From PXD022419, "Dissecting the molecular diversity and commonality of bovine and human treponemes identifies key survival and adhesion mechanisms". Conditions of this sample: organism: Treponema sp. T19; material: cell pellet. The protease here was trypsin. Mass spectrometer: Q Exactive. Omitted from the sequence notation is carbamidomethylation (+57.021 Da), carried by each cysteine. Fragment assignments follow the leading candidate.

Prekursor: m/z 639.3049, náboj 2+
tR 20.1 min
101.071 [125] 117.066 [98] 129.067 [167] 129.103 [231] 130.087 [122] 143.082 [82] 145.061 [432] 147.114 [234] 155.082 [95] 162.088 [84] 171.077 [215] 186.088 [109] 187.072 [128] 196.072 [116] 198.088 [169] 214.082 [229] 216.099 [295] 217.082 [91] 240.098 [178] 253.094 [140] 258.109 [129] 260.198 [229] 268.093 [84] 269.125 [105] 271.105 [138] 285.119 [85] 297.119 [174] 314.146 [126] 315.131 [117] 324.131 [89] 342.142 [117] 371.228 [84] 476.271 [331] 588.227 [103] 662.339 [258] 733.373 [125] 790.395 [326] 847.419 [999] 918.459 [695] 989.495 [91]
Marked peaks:
101.071: internal GA-CO
117.066: a2+
129.067: internal GA
129.103: y1-H2O+
130.087: y1-NH3+
143.082: internal AA
145.061: b2+
147.114: y1+
186.088: internal AGG
187.072: internal GE
198.088: internal SGA-H2O
214.082: b3-H2O+
216.099: internal SGA
217.082: internal ES
240.098: internal AGE-H2O
258.109: internal AGE
260.198: y2+
271.105: b4-H2O+
315.131: internal GAGE
342.142: b5-H2O+
371.228: y3-H2O+
476.271: y4+
662.339: y6+
733.373: y7+
790.395: y8+
847.419: y9+
918.459: y10+
989.495: y11+
Leading candidate: GSSGAAGGAGESEIK
Certainty: near certain
PTMs: none | Bond coverage: 10 of 14 | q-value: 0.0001 | Protein: DUF5940 domain-containing protein (HMPREF9195_01244, A0AA87TGM3) | Location: 481-495